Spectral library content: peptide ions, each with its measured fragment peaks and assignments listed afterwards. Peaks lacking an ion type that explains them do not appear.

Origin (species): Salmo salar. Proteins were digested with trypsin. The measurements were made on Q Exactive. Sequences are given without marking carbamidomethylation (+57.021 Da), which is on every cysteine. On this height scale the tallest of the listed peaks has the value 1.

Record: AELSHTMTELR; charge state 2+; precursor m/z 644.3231
173.092 / 0.328 [a2], 201.087 / 0.641 [b2], 225.099 / 0.229 [internal SH], 288.204 / 0.626 [y2], 435.219 / 0.231 [y7-H2O²⁺]
444.223 / 0.191 [y7²⁺], 478.734 / 0.154 [y8-H2O²⁺], 487.741 / 0.105 [y8²⁺], 518.295 / 0.155 [y4], 535.277 / 0.044 [y9-H2O²⁺]
538.257 / 0.047 [b5], 635.319 / 0.049 [prec-H2O²⁺], 649.334 / 0.483 [y5], 732.371 / 0.092 [y6-H2O], 750.382 / 1.000 [y6]
887.445 / 0.465 [y7], 956.464 / 0.141 [y8-H2O], 974.472 / 0.517 [y8], 1087.554 / 0.121 [y9]
Probability correct: 0.99

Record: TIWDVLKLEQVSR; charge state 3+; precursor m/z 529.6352
159.091 / 0.253 [Imm-W], 175.119 / 0.151 [y1], 187.144 / 1.000 [a2], 215.138 / 0.110 [b2], 302.113 / 0.378 [internal WD]
371.191 / 0.049 [internal LEQ], 401.181 / 0.183 [internal WDV], 430.254 / 0.113 [y7²⁺], 486.794 / 0.078 [y8²⁺], 489.278 / 0.134 [y4]
593.840 / 0.095 [y10²⁺], 618.320 / 0.263 [y5], 731.403 / 0.557 [y6], 859.498 / 0.385 [y7], 972.584 / 0.261 [y8]
1071.651 / 0.057 [y9], 1186.675 / 0.039 [y10]
Probability correct: 0.99